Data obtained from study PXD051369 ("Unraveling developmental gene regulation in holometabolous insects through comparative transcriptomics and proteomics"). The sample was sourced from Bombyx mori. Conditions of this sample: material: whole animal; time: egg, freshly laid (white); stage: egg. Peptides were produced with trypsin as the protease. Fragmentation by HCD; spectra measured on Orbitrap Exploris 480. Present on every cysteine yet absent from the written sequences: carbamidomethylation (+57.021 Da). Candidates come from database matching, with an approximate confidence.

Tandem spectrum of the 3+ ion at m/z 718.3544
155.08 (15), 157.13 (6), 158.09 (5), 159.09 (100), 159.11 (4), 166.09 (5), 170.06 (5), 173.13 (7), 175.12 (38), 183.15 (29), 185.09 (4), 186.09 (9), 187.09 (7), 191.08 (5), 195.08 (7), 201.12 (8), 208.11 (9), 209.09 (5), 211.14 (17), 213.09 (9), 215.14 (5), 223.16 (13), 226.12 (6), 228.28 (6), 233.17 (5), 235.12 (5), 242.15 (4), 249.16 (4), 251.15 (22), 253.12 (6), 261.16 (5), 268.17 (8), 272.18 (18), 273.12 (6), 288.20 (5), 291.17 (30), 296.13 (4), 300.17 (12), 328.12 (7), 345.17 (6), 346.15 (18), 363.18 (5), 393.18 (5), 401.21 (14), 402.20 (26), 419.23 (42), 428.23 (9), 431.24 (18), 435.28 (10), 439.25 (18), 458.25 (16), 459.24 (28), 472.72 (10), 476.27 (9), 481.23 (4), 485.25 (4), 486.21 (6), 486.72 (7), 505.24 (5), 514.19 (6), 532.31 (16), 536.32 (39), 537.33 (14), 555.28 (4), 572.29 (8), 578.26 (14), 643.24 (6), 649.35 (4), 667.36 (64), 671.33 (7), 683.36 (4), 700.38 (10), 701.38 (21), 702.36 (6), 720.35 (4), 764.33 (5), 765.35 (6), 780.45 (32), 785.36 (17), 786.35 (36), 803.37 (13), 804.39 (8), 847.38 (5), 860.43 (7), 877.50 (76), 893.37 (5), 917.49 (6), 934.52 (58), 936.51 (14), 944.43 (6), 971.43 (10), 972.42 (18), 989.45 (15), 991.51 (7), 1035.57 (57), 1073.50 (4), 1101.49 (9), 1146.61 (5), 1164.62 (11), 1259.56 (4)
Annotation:
* 155.08 = internal GP
* 158.09 = y1-NH3
* 159.09 = immonium W
* 175.12 = y1
* 183.15 = internal LP-CO
* 185.09 = internal PD-CO
* 208.11 = b2-H2O
* 209.09 = b2-NH3
* 211.14 = internal LP
* 213.09 = internal PD
* 223.16 = internal HL-CO
* 226.12 = b2
* 233.17 = internal FL-CO
* 235.12 = internal PH
* 251.15 = internal HL
* 261.16 = internal FL
* 268.17 = internal GPL
* 288.20 = y2
* 328.12 = internal PDD
* 345.17 = b3-H2O
* 346.15 = b3-NH3
* 363.18 = b3
* 393.18 = b7-H2O²⁺
* 435.28 = y3
* 439.25 = y7²⁺
* 458.25 = b4-H2O
* 459.24 = b4-NH3
* 476.27 = b4
* 514.19 = internal PDDW
* 536.32 = y4
* 643.24 = internal PDDWE
* 649.35 = y5-H2O
* 667.36 = y5
* 780.45 = y6
* 785.36 = b7-H2O
* 786.35 = b7-NH3
* 803.37 = b7
* 877.50 = y7
* 917.49 = y8-NH3
* 934.52 = y8
* 972.42 = b8-NH3
* 989.45 = b8
* 1035.57 = y9
* 1146.61 = y10-H2O
Candidate sequences:
1. QPHLPDDWETGPLMTFLR, probability 99%
Formula: C98H145N25O28S
Calculated monoisotopic mass: 2152.0412 Da
Explained intensity: 63%
Bonds covered: 14 of 17
Protein match: Cellular retinaldehyde-binding protein (732889, Q1HQ95)
Protein's organism: Bombyx mori
Precursor neutral mass: 2152.041 Da
Residues the ladder does not order: Q1-P2, P5-D7